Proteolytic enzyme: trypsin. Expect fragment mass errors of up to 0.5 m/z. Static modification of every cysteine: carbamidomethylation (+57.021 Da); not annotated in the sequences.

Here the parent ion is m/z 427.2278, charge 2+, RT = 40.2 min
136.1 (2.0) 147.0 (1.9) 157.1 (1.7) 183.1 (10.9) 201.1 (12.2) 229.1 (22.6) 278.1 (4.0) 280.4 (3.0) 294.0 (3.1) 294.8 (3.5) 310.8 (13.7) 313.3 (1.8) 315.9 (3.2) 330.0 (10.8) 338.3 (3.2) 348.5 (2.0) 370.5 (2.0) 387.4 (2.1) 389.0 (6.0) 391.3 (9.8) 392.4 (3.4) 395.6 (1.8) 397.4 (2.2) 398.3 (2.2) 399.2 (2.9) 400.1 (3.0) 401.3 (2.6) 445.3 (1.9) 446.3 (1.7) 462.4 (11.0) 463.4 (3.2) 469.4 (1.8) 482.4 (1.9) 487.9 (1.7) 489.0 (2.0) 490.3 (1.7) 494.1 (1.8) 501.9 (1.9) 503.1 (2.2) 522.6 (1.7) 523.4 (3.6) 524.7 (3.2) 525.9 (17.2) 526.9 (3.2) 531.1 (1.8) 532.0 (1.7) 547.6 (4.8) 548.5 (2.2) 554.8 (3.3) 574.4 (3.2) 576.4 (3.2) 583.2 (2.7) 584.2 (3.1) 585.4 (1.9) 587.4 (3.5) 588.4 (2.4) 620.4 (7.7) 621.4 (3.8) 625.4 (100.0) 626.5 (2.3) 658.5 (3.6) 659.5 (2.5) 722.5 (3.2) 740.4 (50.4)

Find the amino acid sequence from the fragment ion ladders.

The precursor ion at m/z 427.2278 carries charge 2+, so its neutral mass is 852.441 Da.

y ions read from the C-terminal end; the starting point is water plus a proton (19.018):
y2 278.1: +259.1 = a gap that may be C(+57.02) + V, or K/Q + M (this step gives no order)
y3 391.3: +113.2 = L/I
y4 462.4: +71.1 = A
y5 625.4: +163.0 = Y
y6 740.4: +115.0 = D
Delta mass, final y ion to intact peptide (MH+): 113.0 = L/I

We read the b series from the N-terminus, starting from a proton (1.007):
b2 229.1: +228.1 = a gap that may be D + L/I, or E + V, or M + P, or N + N (this step gives no order)
b? 576.4: +347.3 = an open gap
The last b ion falls 259.0 short of MH+ minus water, which corresponds to a gap that may be C(+57.02) + V, or K/Q + M (this step gives no order)

Putting the steps together: LDYAL{259.1}. This is not a full sequence. Mass does not tell L from I, so L stands for either.

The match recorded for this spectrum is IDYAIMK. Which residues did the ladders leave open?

The gap of 259.1 is MK, calculated 259.135.
The whole peptide comes to 852.442 Da, against 852.441 measured.

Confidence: high
Fragment ions: [(278.1, "y2"), (391.3, "y3"), (462.4, "y4"), (625.4, "y5"), (740.4, "y6"), (229.1, "b2"), (576.4, "b5"), (722.5, "y6-H2O"), (201.1, "a2"), (136.1, "Imm-Y"), (626.5, "y5 isotope")]